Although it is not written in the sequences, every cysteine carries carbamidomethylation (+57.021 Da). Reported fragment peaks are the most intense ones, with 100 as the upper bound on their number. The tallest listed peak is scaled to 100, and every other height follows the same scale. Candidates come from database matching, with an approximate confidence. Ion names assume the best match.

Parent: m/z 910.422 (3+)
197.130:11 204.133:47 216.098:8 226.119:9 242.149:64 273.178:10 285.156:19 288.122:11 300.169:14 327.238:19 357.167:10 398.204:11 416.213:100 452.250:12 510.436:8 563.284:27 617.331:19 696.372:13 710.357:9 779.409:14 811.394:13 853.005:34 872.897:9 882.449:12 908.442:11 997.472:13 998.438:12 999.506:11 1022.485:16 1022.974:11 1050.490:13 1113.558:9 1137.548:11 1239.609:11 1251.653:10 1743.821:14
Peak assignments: 204.133 = y2; 242.149 = b3; 398.204 = y4-H2O; 416.213 = y4; 452.250 = b5-H2O; 563.284 = y5; 710.357 = y6; 811.394 = y7; 882.449 = y8; 997.472 = y9; 1050.490 = y20^2; 1743.821 = y16
Peptide matches: {"ALGLDCGPMAGFDADKLN(deam)ATFFPDGK": "strong, 90%"}
Theoretical neutral mass: 2728.2513 Da | Explained intensity: 52% | Species: Cupriavidus metallidurans

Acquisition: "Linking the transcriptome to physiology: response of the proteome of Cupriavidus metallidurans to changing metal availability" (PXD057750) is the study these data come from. Taxon: Cupriavidus metallidurans CH34. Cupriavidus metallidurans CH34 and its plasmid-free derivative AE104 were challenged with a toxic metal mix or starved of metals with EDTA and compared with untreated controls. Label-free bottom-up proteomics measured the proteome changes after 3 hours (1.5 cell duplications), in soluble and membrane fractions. Sample details: medium: Tris-buffered mineral salt medium with sodium gluconate. Protein cleavage by trypsin. Instrument: Orbitrap Exploris 480, HCD.